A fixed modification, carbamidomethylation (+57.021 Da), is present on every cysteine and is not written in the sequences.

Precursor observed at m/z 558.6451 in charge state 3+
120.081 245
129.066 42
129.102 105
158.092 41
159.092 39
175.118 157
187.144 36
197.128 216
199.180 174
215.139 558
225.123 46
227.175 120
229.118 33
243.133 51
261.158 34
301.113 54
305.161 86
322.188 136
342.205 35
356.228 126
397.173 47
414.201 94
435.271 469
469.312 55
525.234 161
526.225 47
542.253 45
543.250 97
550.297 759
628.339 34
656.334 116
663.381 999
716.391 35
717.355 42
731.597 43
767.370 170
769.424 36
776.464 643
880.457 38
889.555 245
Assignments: y1 (175.118), y2 (322.188), y3 (435.271), y4 (550.297), y5 (663.381), y6 (776.464), y7 (889.555), b2 (243.133), y1-NH3 (158.092), y2-NH3 (305.161), b2-H2O (225.123), b4-H2O (397.173), b5-H2O (525.234), b6-H2O (767.370), b7-H2O (880.457), a2 (215.139), internal-LL-CO (199.180), internal-LL (227.175), internal-LD (229.118), internal-LF (261.158), internal-GDQ (301.113), internal-K[+114.0429]L (356.228), internal-K[+114.0429]LL (469.312), internal-GDQK[+114.0429] (543.250), immonium F (120.081)
Proposed sequence: EIGDQK[+114.0429]LLLDLFR (prob. 99%)
Mods: a diglycine remnant of ubiquitin on K6 | Calculated monoisotopic mass: 1672.9148 Da | Matched intensity: 85% | Bonds covered: 8 of 12 | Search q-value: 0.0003 | Species: Mus musculus | Order not shown by the fragments: E1-I2, G3-K6

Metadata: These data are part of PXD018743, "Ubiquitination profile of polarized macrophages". The material is from Mus musculus. The study profiles protein ubiquitination in mouse macrophages polarized by different stimuli. Macrophages treated with PBS (control), LPS (pro-inflammatory) or IL-4 (alternative stimulation) were subjected to ubiquitin-remnant (K-ε-GG) peptide enrichment and label-free LC-MS/MS, one run per condition. The digesting enzyme was trypsin. Setup: Q Exactive, HCD.